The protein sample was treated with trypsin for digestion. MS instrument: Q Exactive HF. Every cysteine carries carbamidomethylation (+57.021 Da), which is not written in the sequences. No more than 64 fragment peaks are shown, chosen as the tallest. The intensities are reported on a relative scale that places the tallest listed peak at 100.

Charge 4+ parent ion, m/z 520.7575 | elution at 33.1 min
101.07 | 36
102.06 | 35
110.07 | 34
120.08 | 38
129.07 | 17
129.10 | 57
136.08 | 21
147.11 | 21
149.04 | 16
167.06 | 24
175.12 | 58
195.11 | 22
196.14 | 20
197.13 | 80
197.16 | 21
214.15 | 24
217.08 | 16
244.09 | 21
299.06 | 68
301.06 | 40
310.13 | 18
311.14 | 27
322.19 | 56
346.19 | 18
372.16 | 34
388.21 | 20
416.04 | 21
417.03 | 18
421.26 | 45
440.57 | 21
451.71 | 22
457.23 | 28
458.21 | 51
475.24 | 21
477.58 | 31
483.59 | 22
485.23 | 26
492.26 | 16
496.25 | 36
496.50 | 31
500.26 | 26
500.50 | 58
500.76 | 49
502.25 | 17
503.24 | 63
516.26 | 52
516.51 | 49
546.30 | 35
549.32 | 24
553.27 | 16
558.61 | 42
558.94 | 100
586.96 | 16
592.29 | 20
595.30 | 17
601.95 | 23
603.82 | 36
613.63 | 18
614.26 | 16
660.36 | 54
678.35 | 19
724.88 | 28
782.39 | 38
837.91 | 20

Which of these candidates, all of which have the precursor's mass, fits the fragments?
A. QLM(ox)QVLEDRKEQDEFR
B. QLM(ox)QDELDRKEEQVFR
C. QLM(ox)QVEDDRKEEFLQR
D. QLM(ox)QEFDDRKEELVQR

Candidate B. Matching the b and y ions to the spectrum gives 5 for A, 14 for B, 3 for C and 3 for D.

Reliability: 0.99
Fragment assignments: 175.12: y1; 322.19: y2; 660.36: y10++; 516.26: precursor-H2O++++; 516.51: precursor-NH3++++; 421.26: y3; 782.39: y12++; 120.08: Imm-F; 603.82: y9++; 101.07: a1; 102.06: Imm-E; 546.30: y8++; 372.16: b3-NH3; 724.88: y11++; 549.32: y4; 214.15: a2; 483.59: y11+++; 440.57: y10+++; 837.91: y13-NH3++; 678.35: y5; 613.63: y14+++; 595.30: y9-NH3++; 586.96: b14+++; 614.26: b5-H2O